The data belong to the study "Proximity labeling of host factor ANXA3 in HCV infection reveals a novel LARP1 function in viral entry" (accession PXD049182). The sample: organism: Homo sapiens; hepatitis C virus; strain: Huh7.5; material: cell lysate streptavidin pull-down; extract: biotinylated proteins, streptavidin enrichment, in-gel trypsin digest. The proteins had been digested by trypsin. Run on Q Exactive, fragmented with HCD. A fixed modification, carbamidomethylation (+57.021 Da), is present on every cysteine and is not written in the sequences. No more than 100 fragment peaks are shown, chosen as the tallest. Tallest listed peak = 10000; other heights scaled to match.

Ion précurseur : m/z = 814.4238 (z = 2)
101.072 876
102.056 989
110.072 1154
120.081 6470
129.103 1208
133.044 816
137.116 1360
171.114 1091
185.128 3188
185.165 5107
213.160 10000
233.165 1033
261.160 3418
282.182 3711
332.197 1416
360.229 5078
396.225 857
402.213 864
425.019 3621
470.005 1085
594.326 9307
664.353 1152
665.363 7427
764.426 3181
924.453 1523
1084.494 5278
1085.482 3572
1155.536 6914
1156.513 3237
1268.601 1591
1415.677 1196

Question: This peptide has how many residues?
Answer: It contains 14 residues.

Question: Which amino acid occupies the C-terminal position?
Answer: Arginine, R.

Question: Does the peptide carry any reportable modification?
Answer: Yes (a heavy SILAC label on R14).

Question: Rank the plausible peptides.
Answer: LVFLACCVAPTNPR[Label:13C(6)15N(4)]
Reliability: 99%

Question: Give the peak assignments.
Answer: 120.081 imm F, 133.044 imm C(cam), 171.114 int VA, 185.128 y1, 185.165 a2, 213.160 b2, 233.165 int FL-CO, 261.160 int FL, 282.182 y2, 332.197 int FLA, 360.229 b3, 396.225 y3, 594.326 y5, 665.363 y6, 764.426 y7, 924.453 y8, 1084.494 y9, 1155.536 y10, 1268.601 y11, 1415.677 y12

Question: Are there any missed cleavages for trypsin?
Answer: Missed sites: 0.

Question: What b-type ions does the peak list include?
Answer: b2 and b3.

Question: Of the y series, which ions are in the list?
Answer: y1, y2, y3, y5, y6, y7, y8, y9, y10, y11 and y12.

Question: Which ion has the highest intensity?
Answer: mz=213.160; ion=b2; description=the first 2 residues (LV), charge 1+